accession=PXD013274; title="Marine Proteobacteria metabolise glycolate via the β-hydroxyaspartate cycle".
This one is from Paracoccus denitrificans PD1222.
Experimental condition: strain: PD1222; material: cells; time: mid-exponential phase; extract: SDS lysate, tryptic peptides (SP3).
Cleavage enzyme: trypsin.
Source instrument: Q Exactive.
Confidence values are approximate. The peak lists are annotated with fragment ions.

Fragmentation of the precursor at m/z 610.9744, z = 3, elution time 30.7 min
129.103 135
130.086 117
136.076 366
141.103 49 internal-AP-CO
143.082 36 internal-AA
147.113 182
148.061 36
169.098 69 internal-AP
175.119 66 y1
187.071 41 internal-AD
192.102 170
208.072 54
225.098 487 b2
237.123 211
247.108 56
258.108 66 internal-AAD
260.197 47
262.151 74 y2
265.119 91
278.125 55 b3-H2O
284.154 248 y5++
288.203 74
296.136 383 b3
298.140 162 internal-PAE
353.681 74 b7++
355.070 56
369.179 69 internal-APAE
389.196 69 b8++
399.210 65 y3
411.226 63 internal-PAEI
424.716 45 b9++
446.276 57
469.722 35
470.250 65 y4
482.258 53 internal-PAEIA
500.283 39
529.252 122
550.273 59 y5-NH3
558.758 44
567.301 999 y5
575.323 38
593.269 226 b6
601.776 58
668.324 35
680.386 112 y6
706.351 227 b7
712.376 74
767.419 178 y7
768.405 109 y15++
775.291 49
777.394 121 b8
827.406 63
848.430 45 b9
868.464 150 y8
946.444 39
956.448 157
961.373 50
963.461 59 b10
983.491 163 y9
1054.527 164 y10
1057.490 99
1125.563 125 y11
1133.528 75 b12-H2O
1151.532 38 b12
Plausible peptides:
1. SHAPAEIAADTSLPAHSR (99%)
Error: -0.4 ppm | Explained intensity: 67% | Cleavages seen: 14 of 17 | From protein: Thioredoxin reductase (Pden_2208, A1B456) | Protein positions: 2-19 | Protein's organism: Paracoccus denitrificans | Order not shown by the fragments: S1-H2, P4-E6
Probable co-eluting peptide: YTEDHEWLK, 2+, precursor 610.78. Ions: y1 147.113, y2 260.197, b2 265.119, y3 446.276, y4 575.323, y5 712.376, b6 775.291, y6 827.406, y7 956.448, b7 961.373, y8 1057.490